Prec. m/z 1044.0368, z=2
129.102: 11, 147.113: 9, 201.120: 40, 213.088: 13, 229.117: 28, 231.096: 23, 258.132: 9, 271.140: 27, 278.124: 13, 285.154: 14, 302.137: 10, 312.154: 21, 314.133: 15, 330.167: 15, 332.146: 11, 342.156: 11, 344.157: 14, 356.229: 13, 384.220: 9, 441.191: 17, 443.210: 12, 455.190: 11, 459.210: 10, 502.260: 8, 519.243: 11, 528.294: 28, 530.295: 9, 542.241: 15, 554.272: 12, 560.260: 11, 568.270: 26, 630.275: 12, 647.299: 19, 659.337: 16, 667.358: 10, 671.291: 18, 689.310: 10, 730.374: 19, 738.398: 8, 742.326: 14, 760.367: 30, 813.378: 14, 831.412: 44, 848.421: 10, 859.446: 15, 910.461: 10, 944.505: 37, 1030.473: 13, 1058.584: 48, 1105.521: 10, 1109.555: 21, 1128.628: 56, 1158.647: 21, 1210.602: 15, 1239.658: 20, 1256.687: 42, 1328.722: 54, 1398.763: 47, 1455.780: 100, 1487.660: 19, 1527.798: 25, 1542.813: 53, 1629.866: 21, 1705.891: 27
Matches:
- DITETEAAQALLTAMHLMK, high
Bonds covered: 13 of 18; Neutral mass: 2086.059 Da
Peak labels:
* 1128.63 = y10
* 1398.76 = y13
* 1256.69 = y11
* 201.12 = a2
* 944.51 = y8
* 528.29 = y4
* 229.12 = b2
* 271.14 = int AAQ
* 1527.80 = y14
* 231.10 = int TE
* 312.15 = b3-18
* 1239.66 = y11-17
* 730.37 = y6
* 671.29 = b6-18
* 441.19 = int TAMH
* 659.34 = y5
* 330.17 = b3
* 314.13 = int TET-18
* 542.24 = b5-18
* 742.33 = b7-18
* 1030.47 = b10
* 213.09 = int TE-18
* 560.26 = b5
* 332.15 = int TET
* 129.10 = y1-18
* 302.14 = int TEA
* 459.21 = b4
* 147.11 = y1

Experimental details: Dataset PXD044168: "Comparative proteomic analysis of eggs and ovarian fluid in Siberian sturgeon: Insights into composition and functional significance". organism=Acipenser baerii. The enzyme used for digestion was trypsin. Which instrument? Orbitrap Exploris 480.